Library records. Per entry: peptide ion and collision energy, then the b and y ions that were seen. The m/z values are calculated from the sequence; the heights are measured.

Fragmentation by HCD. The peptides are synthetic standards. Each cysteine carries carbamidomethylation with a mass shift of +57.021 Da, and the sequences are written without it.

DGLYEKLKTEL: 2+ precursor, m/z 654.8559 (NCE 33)
132.102 25 y1
173.056 27 b2
261.145 10 y2
286.140 100 b3
362.192 24 y3
366.237 2 y6^2
430.758 4 y7^2
449.203 20 b4
474.263 4 b8^2
490.287 69 y4
512.290 57 y8^2
524.787 25 b9^2
568.832 23 y9^2
578.246 19 b5
589.309 38 b10^2
597.342 28 y10^2
603.371 38 y5
706.341 11 b6
731.466 56 y6
819.425 43 b7
860.509 54 y7
947.520 15 b8
1023.572 50 y8
1048.567 10 b9
1136.656 3 y9
1177.610 3 b10

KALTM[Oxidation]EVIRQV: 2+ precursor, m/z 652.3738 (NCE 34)
118.086 12 y1
200.139 54 b2
246.145 10 y2
313.223 67 b3
402.246 71 y3
414.271 22 b4
445.742 11 y7^2
496.266 11 y8^2
515.330 74 y4
529.805 30 b9^2
561.307 7 b5
593.834 26 b10^2
614.398 72 y5
690.349 7 b6
743.441 93 y6
789.417 24 b7
890.476 59 y7
902.502 12 b8
991.524 100 y8
1104.608 64 y9
1175.645 65 y10

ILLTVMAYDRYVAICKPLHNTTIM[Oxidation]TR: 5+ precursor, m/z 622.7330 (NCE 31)
175.119 4 y1
212.105 1 y3^2
227.175 100 b2
276.167 2 y2
340.259 6 b3
423.202 3 y3
441.307 2 b4
495.245 13 y8^2
496.587 2 y12^3
534.281 2 y13^3
536.286 7 y4
557.961 2 y14^3
600.314 26 y10^2
637.334 10 y5
664.361 8 y11^2
697.371 9 y17^3
735.714 6 y18^3
738.381 11 y6
744.377 11 y12^2
790.068 20 y19^3
800.919 6 y13^2
813.747 54 y20^3
836.437 43 y14^2
852.424 20 y7
857.427 90 y21^3
885.971 3 y15^2
890.450 56 y22^3
924.133 41 y23^3
989.483 7 y8
1199.620 10 y10

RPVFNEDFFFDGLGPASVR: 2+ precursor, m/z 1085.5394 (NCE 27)
175.119 9 y1
254.161 12 b2
743.383 5 b6
756.436 100 y8
858.410 36 b7
871.463 2 y9
1018.532 3 y10
1299.616 2 b10
1312.668 23 y12
1414.643 52 b11
1427.695 4 y13
1471.664 2 b12
1584.748 3 b13
1916.918 5 y17

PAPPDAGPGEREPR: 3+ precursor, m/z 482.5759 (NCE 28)
169.097 30 b2
175.119 3 y1
266.150 2 b3
272.172 23 y2
449.230 2 y8^2
478.230 2 b5
484.749 22 y9^2
523.257 3 b11^2
542.263 9 y10^2
587.778 3 b12^2
590.789 60 y11^2
639.315 100 y12^2
674.834 26 y13^2

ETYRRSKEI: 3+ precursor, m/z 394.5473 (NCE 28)
132.102 17 y1
316.690 2 y5^2
461.249 61 b7^2
476.271 9 y4
476.272 9 y7^2
525.770 100 b8^2

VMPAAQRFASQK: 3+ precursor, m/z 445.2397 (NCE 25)
147.113 3 y1
231.116 6 b2
275.171 1 y2
362.203 1 y3
433.241 1 y4
468.257 4 y8^2
470.243 1 b5
503.775 5 y9^2
552.301 100 y10^2
580.309 1 y5
617.822 4 y11^2
736.410 1 y6
864.469 1 y7
935.506 1 y8
1006.543 1 y9

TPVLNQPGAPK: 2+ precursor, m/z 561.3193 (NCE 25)
147.113 15 y1
199.108 33 b2
244.166 66 y2
298.176 56 b3
411.260 26 b4
462.269 13 y9^2
469.277 51 y5
510.795 100 y10^2
525.303 8 b5
597.336 16 y6
653.362 17 b6
711.378 80 y7
824.462 68 y8
878.473 20 b9
923.531 45 y9

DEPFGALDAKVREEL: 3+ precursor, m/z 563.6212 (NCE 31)
132.102 5 y1
245.077 31 b2
261.145 1 y2
342.130 2 b3
387.229 4 y6^2
422.748 47 y7^2
480.261 3 y8^2
536.803 6 y9^2
546.288 6 y4
572.322 6 y10^2
600.833 60 y11^2
645.357 13 y5
674.367 57 y12^2
722.893 100 y13^2
773.452 5 y6
844.489 6 y7
959.516 9 y8
1072.600 4 y9
1143.637 1 y10
1200.658 6 y11
1347.727 1 y12

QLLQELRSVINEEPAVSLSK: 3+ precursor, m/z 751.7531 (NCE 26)
147.113 4 y1
234.145 9 y2
242.150 35 b2
347.229 2 y3
351.213 25 y7^2
355.234 17 b3
434.261 16 y4
483.293 2 b4
484.780 7 b8^2
533.329 4 y5
534.314 11 b9^2
537.277 4 y10^2
590.856 4 b10^2
593.819 6 y11^2
604.366 2 y6
612.335 2 b5
647.878 3 b11^2
701.419 100 y7
712.399 7 b12^2
764.920 9 y14^2
776.920 9 b13^2
821.462 17 y15^2
830.462 26 y8
885.983 25 y16^2
950.013 44 y17^2
959.504 17 y9
1006.555 72 y18^2
1063.097 5 y19^2
1073.547 32 y10
1180.705 4 b10
1186.631 16 y11
1552.833 1 b13